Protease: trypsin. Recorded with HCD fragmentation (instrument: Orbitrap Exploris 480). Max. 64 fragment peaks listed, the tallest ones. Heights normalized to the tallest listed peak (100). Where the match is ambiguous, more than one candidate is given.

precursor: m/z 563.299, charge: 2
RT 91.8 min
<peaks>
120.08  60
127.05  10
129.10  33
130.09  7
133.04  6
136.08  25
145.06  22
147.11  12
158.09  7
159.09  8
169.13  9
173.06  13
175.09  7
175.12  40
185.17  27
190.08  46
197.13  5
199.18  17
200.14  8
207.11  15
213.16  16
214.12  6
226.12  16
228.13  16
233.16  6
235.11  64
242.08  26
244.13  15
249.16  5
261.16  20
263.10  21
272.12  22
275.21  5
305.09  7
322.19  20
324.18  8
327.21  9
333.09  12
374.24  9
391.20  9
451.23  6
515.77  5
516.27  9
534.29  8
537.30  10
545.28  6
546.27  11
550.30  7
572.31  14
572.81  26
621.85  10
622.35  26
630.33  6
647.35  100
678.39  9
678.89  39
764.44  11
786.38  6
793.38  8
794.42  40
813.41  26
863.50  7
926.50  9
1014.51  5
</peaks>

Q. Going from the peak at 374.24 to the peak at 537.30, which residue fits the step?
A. The match is tyrosine (Y): gap 163.06, residue mass 163.06.

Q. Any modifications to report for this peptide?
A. No modifications to list.

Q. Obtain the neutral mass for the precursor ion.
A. A neutral mass of 1124.583 Da follows from (m/z − 1.00728) × 2.

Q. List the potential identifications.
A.
  DFVNLYLNK | 0.99

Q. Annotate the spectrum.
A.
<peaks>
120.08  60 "immonium F"
127.05  10 "?"
129.10  33 "y1-H2O"
130.09  7 "y1-NH3"
133.04  6 "?"
136.08  25 "immonium Y"
145.06  22 "?"
147.11  12 "y1"
158.09  7 "?"
159.09  8 "?"
169.13  9 "?"
173.06  13 "?"
175.09  7 "?"
175.12  40 "?"
185.17  27 "?"
190.08  46 "?"
197.13  5 "?"
199.18  17 "?"
200.14  8 "?"
207.11  15 "?"
213.16  16 "?"
214.12  6 "?"
226.12  16 "?"
228.13  16 "?"
233.16  6 "?"
235.11  64 "a2"
242.08  26 "?"
244.13  15 "y2-NH3"
249.16  5 "?"
261.16  20 "y2"
263.10  21 "b2"
272.12  22 "?"
275.21  5 "?"
305.09  7 "?"
322.19  20 "?"
324.18  8 "?"
327.21  9 "VNL internal"
333.09  12 "?"
374.24  9 "y3"
391.20  9 "?"
451.23  6 "?"
515.77  5 "?"
516.27  9 "?"
534.29  8 "?"
537.30  10 "y4"
545.28  6 "?"
546.27  11 "?"
550.30  7 "?"
572.31  14 "?"
572.81  26 "?"
621.85  10 "?"
622.35  26 "?"
630.33  6 "?"
647.35  100 "?"
678.39  9 "?"
678.89  39 "?"
764.44  11 "?"
786.38  6 "?"
793.38  8 "?"
794.42  40 "?"
813.41  26 "?"
863.50  7 "y7"
926.50  9 "?"
1014.51  5 "?"
</peaks>

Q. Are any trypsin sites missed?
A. Zero missed sites.

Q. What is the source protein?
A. AAA+ ATPase domain-containing protein (101745802, A0A8R1WFB2), residues 147 to 155.

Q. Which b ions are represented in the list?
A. b2.